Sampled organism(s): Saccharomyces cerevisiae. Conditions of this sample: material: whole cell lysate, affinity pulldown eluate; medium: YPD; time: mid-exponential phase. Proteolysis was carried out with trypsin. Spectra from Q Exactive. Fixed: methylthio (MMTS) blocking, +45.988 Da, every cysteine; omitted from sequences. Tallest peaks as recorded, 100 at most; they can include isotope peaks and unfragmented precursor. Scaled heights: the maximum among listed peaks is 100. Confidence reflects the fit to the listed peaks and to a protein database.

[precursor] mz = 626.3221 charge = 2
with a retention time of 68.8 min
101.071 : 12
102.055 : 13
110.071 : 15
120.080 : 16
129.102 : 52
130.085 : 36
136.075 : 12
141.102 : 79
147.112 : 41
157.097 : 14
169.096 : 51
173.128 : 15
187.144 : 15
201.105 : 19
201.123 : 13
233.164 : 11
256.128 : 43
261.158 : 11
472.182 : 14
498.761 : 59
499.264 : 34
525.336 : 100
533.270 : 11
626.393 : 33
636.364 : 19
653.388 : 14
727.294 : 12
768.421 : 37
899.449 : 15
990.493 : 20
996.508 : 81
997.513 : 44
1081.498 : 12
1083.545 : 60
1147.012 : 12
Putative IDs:
#1 APSPMDQPPAIK	99%
Modifications: none
Theoretical neutral mass: 1250.6329 Da
Explained intensity: 75%
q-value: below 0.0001
Residues whose order the peaks leave open: A1-P2, P4-M5, P8-I11
Assigned peaks:
| m/z | ion |
|---|---|
| 101.071 | immonium Q |
| 129.102 | y1-H2O |
| 130.085 | y1-NH3 |
| 141.102 | a2 |
| 147.112 | y1 |
| 169.096 | b2 |
| 256.128 | b3 |
| 472.182 | internal-PMDQ |
| 498.761 | y9(2+) |
| 499.264 | y9(2+)+i |
| 525.336 | y5 |
| 533.270 | y10-H2O(2+) |
| 636.364 | y6-NH3 |
| 653.388 | y6 |
| 768.421 | y7 |
| 996.508 | y9 |
| 997.513 | y9+i |
| 1083.545 | y10 |